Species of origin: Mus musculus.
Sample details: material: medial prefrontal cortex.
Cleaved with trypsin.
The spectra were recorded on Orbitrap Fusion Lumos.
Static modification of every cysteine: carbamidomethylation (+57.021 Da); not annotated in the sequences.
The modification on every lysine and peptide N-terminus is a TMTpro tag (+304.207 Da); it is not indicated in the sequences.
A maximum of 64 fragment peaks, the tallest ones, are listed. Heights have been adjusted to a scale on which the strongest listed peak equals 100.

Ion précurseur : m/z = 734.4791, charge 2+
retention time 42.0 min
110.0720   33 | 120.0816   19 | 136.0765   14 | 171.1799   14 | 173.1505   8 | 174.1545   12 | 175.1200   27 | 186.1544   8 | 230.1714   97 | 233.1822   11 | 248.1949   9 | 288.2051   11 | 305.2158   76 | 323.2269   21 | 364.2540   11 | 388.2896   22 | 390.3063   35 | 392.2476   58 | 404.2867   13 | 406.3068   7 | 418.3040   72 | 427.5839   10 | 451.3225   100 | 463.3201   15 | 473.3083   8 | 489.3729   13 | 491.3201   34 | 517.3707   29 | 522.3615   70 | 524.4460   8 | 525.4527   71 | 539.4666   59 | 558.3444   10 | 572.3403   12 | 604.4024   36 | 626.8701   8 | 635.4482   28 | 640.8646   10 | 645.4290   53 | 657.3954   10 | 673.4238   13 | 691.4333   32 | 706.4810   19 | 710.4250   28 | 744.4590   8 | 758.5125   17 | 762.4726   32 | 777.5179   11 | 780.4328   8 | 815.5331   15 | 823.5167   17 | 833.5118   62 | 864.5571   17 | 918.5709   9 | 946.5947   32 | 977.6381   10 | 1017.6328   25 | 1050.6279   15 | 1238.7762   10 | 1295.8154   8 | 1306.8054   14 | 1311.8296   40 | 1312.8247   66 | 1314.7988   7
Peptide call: SVLSAALAK
Match confidence: 99%
Mass error: +8.1 ppm
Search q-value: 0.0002
Source protein: PDZ domain-containing protein 8 (Pdzd8, B9EJ80)
Protein positions: 1064-1072
Stretches of unproven order: none
Fragment matches: cleaved tag = 305.2158; a1 = 364.2540; b1 = 392.2476; y1 = 451.3225; a2 = 463.3201; b2-H2O = 473.3083; b2 = 491.3201; y2 = 522.3615; b3 = 604.4024; y3 = 635.4482; b4-H2O = 673.4238; b4 = 691.4333; y4 = 706.4810; b5-H2O = 744.4590; b5 = 762.4726; y5 = 777.5179; b6 = 833.5118; y6 = 864.5571; b7 = 946.5947; y7 = 977.6381; b8 = 1017.6328